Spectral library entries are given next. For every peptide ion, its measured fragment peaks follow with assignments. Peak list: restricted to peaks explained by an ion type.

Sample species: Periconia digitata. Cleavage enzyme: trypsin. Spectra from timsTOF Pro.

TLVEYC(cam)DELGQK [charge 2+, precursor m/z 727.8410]
215.134 = 5 <b2>;
275.170 = 4 <y2>;
332.186 = 4 <y3>;
443.242 = 11 <b4>;
445.270 = 9 <y4>;
506.718 = 6 <y8++>;
574.317 = 8 <y5>;
689.344 = 22 <y6>;
718.843 = 4 <parent-H2O++>;
719.326 = 26 <parent-NH3++>;
766.333 = 5 <b6>;
849.371 = 42 <y7>;
1010.410 = 6 <b8>;
1012.435 = 66 <y8>;
1123.477 = 5 <b9>;
1141.481 = 74 <y9>;
1240.553 = 100 <y10>
Match confidence: almost certain

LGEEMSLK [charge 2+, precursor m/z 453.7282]
347.231 = 2 <y3>;
478.265 = 8 <y4>;
607.305 = 11 <y5>;
647.261 = 1 <b6>;
718.338 = 1 <y6-H2O>;
736.347 = 25 <y6>;
775.365 = 4 <y7-H2O>;
793.370 = 100 <y7>;
906.445 = 7 <parent>
Match confidence: almost certain

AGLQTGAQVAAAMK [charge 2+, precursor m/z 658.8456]
370.215 = 6 <b4>;
420.221 = 7 <y4>;
465.741 = 5 <y10-NH3++>;
491.254 = 17 <y5>;
529.775 = 6 <y11-NH3++>;
538.276 = 7 <y11++>;
585.806 = 4 <y12-H2O++>;
590.333 = 14 <y6>;
594.819 = 11 <y12++>;
599.303 = 7 <b7>;
718.383 = 35 <y7>;
789.427 = 12 <y8>;
846.441 = 81 <y9>;
897.491 = 4 <b10>;
947.496 = 100 <y10>;
1039.541 = 8 <b12>;
1075.559 = 14 <y11>;
1171.607 = 6 <y12-NH3>;
1316.689 = 35 <parent>
Match confidence: almost certain

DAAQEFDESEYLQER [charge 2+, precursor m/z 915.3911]
386.161 = 3 <b4>;
432.214 = 4 <y3>;
498.186 = 2 <b5-NH3>;
515.206 = 13 <b5>;
545.299 = 11 <y4>;
634.281 = 1 <a6>;
645.254 = 2 <b6-NH3>;
649.278 = 3 <y10-H2O++>;
662.275 = 11 <b6>;
708.363 = 12 <y5>;
759.296 = 1 <b7-H2O>;
777.307 = 6 <b7>;
813.852 = 1 <y13-NH3++>;
837.407 = 5 <y6>;
888.334 = 2 <b8-H2O>;
924.437 = 14 <y7>;
993.370 = 4 <b9>;
1035.484 = 2 <y8-H2O>;
1053.484 = 9 <y8>;
1104.395 = 2 <b10-H2O>;
1122.418 = 3 <b10>;
1168.510 = 18 <y9>;
1267.469 = 1 <b11-H2O>;
1285.485 = 2 <b11>;
1297.555 = 1 <y10-H2O>;
1315.579 = 13 <y10>;
1398.573 = 2 <b12>;
1444.628 = 8 <y11>;
1555.654 = 4 <y12-NH3>;
1572.669 = 25 <y12>;
1643.702 = 14 <y13>;
1829.774 = 100 <parent>
Match confidence: almost certain

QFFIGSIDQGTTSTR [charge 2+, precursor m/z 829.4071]
423.198 = 31 <b3>;
519.264 = 11 <b4-NH3>;
536.279 = 23 <b4>;
622.311 = 47 <y6>;
663.325 = 15 <b6-NH3>;
750.369 = 22 <y7>;
865.392 = 49 <y8>;
978.470 = 24 <y9>;
1065.506 = 32 <y10>;
1122.536 = 100 <y11>;
1235.619 = 50 <y12>;
1382.679 = 59 <b13>
Match confidence: almost certain

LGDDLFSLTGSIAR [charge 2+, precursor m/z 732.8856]
286.137 = 1 <b3>;
288.080 = 1 <internal GDD>;
401.163 = 11 <b4>;
486.251 = 10 <a5>;
496.232 = 1 <b5-H2O>;
503.286 = 14 <y5>;
514.247 = 12 <b5>;
587.308 = 3 <y6-NH3>;
604.337 = 24 <y6>;
633.317 = 10 <a6>;
643.298 = 2 <b6-H2O>;
661.316 = 12 <b6>;
717.422 = 21 <y7>;
720.351 = 1 <a7>;
724.379 = 4 <parent-NH3++>;
730.336 = 5 <b7-H2O>;
748.350 = 7 <b7>;
786.448 = 3 <y8-H2O>;
804.453 = 57 <y8>;
843.418 = 3 <b8-H2O>;
861.433 = 6 <b8>;
933.518 = 1 <y9-H2O>;
944.470 = 2 <b9-H2O>;
951.520 = 50 <y9>;
962.483 = 4 <b9>;
1064.602 = 9 <y10>;
1179.642 = 2 <y11>;
1294.665 = 3 <y12>;
1464.760 = 100 <parent>
Match confidence: almost certain